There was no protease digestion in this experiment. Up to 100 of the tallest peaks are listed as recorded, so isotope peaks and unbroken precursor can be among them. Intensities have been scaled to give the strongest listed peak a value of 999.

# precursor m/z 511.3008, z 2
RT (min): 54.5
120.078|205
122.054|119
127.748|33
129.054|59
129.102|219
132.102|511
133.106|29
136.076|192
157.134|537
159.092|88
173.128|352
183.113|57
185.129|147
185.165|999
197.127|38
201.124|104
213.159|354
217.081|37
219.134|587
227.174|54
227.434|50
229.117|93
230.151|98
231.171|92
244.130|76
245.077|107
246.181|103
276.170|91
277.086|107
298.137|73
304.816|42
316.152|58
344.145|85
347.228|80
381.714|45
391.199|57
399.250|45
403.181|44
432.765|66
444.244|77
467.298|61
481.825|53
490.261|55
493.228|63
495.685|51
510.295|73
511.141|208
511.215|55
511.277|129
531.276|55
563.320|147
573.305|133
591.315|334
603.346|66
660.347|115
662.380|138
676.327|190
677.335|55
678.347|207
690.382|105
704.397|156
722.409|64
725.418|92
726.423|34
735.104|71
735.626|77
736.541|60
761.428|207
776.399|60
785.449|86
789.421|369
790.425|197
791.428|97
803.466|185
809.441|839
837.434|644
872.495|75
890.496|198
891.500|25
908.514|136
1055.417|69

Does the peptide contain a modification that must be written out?
None to report.

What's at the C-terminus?
Leucine or isoleucine, L/I.

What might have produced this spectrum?
- IVFKDTVSI, probability 99%

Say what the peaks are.
a2+ 185.165
y7+ 809.441
y2+ 219.134
y1+ 132.102
b2+ 213.159
immonium F 120.078
b8+ 890.496
b7+ 803.466
b6+ 704.397
y8+ 908.514
y2-H2O+ 201.124
FK internal 276.170
b7-H2O+ 785.449
KDTV internal 444.244
KD internal 244.130
b8-H2O+ 872.495
DTV-H2O internal 298.137
b5+ 603.346
DTV internal 316.152
FKD internal 391.199
DTVS internal 403.181
DT internal 217.081
y1+ M+1 133.106
b8+ M+1 891.500